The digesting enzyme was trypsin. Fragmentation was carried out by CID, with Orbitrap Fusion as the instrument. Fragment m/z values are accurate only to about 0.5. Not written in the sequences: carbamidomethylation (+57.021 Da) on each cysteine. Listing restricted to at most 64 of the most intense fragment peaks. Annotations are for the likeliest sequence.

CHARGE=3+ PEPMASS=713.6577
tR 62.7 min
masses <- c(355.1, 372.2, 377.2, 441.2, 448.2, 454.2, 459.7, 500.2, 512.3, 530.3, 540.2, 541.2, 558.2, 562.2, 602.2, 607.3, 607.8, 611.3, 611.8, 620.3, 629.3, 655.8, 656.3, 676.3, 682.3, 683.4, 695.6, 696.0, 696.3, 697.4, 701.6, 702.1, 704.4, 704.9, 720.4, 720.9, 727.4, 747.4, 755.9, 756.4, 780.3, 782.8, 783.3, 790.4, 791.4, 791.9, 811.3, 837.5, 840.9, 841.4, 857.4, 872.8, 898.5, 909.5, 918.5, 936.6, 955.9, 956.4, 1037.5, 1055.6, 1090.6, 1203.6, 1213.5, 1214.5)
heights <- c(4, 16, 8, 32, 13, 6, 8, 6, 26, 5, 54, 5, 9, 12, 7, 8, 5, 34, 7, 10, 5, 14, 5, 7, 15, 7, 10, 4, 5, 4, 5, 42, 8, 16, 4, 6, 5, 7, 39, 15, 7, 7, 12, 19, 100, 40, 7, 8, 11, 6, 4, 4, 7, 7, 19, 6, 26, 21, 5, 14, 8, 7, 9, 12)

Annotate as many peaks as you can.
m/z 377.2: y3 +SDR
m/z 448.2: y4 +A
m/z 562.2: y5 +N
m/z 676.3: y6 +N
m/z 790.4: y7 +N
m/z 918.5: y8 +Q
m/z 620.3: y11++ +HAL
m/z 655.8: y12++ +A
m/z 720.4: y13++ +E
m/z 755.9: y14++ +A
m/z 791.4: y15++ +A
m/z 840.9: y16++ +V
m/z 898.5: y17++ +D
m/z 955.9: y18++ +D
m/z 558.2: b5
m/z 629.3: b6 +A
m/z 1037.5: b10
m/z 441.2: b4-H2O
m/z 540.2: b5-H2O
m/z 682.3: b7-H2O
m/z 811.3: b8-H2O
m/z 1090.6: b11-H2O
m/z 1203.6: b12-H2O
m/z 611.3: b12++ or b6-H2O
m/z 541.2: b5-H2O isotope
m/z 683.4: b7-H2O isotope

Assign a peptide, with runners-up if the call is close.
EVDDVAAEAHALQNNNASDR, 0.99